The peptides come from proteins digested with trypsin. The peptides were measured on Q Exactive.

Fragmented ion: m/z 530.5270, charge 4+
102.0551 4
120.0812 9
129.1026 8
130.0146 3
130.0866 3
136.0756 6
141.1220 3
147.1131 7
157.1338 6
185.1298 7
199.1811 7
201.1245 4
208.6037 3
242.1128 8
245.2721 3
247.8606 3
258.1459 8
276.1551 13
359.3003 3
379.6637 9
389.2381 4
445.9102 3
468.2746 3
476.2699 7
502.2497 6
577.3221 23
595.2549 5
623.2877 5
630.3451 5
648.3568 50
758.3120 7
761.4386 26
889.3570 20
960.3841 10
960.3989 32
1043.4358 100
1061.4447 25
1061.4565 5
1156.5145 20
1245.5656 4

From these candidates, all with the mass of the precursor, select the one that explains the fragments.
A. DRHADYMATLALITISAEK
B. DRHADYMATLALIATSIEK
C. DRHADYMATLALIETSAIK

Choice B (DRHADYMATLALIATSIEK). The b and y ion matches total 12 for A, 15 for B and 11 for C.

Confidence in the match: almost certain
Explained peaks: 147.1131 is y1, 276.1551 is y2, 389.2381 is y3, 476.2699 is y4, 577.3221 is y5, 648.3568 is y6, 761.4386 is y7, 595.2549 is b5, 758.3120 is b6, 379.6637 is b6^2, 889.3570 is b7, 960.3989 is b8, 1061.4447 is b9, 1245.5656 is b11, 623.2877 is b11^2, 129.1026 is y1-H2O, 130.0866 is y1-NH3, 258.1459 is y2-H2O, 630.3451 is y6-H2O, 1043.4358 is b9-H2O, 1156.5145 is b10-H2O, 157.1338 is internal LA-CO, 185.1298 is internal LA, 201.1245 is internal SI, 102.0551 is Imm-E, 136.0756 is Imm-Y